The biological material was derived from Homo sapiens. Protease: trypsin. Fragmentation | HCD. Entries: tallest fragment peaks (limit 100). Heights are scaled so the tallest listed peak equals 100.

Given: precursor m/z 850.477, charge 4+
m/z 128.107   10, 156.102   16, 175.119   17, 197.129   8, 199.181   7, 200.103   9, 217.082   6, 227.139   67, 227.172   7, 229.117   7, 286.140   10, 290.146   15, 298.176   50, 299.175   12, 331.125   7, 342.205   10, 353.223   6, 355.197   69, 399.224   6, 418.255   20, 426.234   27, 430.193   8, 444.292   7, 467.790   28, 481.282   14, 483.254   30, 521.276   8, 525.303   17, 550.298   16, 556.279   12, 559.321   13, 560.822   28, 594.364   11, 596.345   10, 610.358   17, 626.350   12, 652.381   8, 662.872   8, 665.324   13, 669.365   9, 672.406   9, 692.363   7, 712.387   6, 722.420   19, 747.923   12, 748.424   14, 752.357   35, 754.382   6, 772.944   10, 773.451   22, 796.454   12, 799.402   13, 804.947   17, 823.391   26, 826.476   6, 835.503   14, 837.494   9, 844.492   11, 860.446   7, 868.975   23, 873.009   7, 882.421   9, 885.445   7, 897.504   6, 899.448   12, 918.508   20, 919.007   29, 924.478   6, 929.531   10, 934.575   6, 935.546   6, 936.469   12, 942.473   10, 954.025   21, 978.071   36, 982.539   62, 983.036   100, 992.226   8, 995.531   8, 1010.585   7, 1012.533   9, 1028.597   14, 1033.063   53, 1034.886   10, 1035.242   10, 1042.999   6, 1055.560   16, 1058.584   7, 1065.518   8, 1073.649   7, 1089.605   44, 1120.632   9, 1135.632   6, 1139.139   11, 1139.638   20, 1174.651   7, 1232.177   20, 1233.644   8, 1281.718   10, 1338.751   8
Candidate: (+42.01)-LAAGAGLQLVDAVLTGAVQNGLALVRPPGHHGQR
Match confidence: confident
Mods: acetylation on the N-terminus
Explained intensity: 50%
Source protein: Polyamine deacetylase HDAC10 (HDAC10, Q969S8)
Protein's organism: Homo sapiens
Precursor neutral mass: 3397.879 Da
Peaks accounted for:
| m/z | ion |
|---|---|
| 175.119 | y1 |
| 885.445 | y8 |
| 521.276 | y9^2 |
| 662.872 | y12^2 |
| 747.923 | y14^2 |
| 804.947 | y15^2 |
| 868.975 | y16^2 |
| 918.508 | y17^2 |
| 954.025 | y18^2 |
| 982.539 | y19^2 |
| 1033.063 | y20^2 |
| 1089.605 | y21^2 |
| 1139.139 | y22^2 |
| 1174.651 | y23^2 |
| 1232.177 | y24^2 |
| 156.102 | b1 |
| 227.139 | b2 |
| 298.176 | b3 |
| 355.197 | b4 |
| 426.234 | b5 |
| 483.254 | b6 |
| 596.345 | b7 |
| 128.107 | a1 |
| 200.103 | int AAG |
| 286.140 | int VDA |
| 399.224 | int LVDA |
| 748.424 | y14^2 isotope |
| 919.007 | y17^2 isotope |
| 983.036 | y19^2 isotope |
| 1139.638 | y22^2 isotope |